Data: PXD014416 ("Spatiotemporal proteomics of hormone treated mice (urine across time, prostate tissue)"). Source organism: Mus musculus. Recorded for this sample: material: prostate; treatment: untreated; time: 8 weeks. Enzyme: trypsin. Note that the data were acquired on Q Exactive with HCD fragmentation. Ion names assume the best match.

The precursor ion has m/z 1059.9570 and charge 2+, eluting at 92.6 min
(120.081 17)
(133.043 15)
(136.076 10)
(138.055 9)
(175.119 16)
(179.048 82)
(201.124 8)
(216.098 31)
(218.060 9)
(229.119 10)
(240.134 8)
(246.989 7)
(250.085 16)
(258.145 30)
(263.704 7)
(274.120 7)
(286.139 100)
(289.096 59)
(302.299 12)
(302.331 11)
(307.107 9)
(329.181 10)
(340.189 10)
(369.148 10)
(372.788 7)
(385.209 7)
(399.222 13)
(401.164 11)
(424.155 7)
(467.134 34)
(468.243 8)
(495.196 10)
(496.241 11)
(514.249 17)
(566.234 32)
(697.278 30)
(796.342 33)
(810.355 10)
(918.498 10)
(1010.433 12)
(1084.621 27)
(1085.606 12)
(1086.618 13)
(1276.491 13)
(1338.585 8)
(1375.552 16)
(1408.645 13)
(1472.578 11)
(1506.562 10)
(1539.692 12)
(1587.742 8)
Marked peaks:
* 179.048 = y1 +C[+57.0215]
* 250.085 = y2 +A
* 307.107 = y3 +G
* 467.134 = y4 +C[+57.0215]
* 1276.491 = y12
* 1375.552 = y13 +V
* 286.139 = b3 +DGL
* 399.222 = b4 +L
* 514.249 = b5 +D
* 1408.645 = b14
* 1539.692 = b15 +M
* 289.096 = y3-H2O
* 496.241 = b5-H2O
* 258.145 = a3
* 201.124 = int LD-CO
* 218.060 = int C[+57.0215]G
* 229.119 = int LD
* 274.120 = int LC[+57.0215]
* 424.155 = int GDNH
* 133.043 = immonium C(cam)
Candidate: DGLLDVMVGDNHAAMLC[+57.0215]GAC[+57.0215] [0.99]
Modified residues: carbamidomethylation on C17 and carbamidomethylation on C20
Molecular formula: C85H139N25O30S4
Theoretical neutral mass: 2117.9003 Da
Error: -0.4 ppm
Backbone bonds with an ion: 11 of 19
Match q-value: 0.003
Precursor neutral mass: 2117.899 Da
Cleavage: one end was not made by the enzyme
Residues the ladder does not order: D1-L3, V6-M7, G9-A14